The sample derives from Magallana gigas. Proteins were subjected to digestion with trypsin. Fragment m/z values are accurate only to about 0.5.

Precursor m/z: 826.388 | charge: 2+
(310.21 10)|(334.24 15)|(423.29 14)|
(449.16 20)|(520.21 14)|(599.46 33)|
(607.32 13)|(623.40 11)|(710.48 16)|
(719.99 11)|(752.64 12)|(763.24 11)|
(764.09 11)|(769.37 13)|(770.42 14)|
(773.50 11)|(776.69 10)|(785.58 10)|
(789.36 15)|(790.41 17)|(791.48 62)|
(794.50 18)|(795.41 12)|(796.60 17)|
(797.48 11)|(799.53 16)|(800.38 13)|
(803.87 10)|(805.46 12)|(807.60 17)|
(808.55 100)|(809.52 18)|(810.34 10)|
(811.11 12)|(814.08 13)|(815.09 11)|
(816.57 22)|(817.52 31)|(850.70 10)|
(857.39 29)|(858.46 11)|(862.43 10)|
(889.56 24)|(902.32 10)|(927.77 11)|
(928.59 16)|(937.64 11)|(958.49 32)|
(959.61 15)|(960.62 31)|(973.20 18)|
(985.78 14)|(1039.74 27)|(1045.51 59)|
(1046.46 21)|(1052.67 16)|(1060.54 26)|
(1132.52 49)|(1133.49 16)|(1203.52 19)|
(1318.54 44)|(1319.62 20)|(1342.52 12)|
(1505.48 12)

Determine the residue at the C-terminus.
Lysine (K).

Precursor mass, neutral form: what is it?
Evaluating 2 × (m/z − 1.00728) gives 1650.761 Da.

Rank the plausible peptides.
FWDASSTSM(+15.99)SLLYK
Assignment confidence: 0.99
Other possibilities: none found

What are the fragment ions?
310.21 → y2
334.24 → b2
423.29 → y3
449.16 → b3
520.21 → b4
607.32 → b5
623.40 → y5
770.42 → y6
817.52 → precursor-H2O²⁺
857.39 → y7
858.46 → y7 M+1
958.49 → y8
959.61 → y8 M+1
1045.51 → y9
1046.46 → y9 M+1
1132.52 → y10
1133.49 → y10 M+1
1203.52 → y11
1318.54 → y12
1319.62 → y12 M+1
1342.52 → b12

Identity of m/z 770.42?
The peak at m/z 770.42 comes from y6, that is, the last 6 residues (MSLLYK), charge 1+.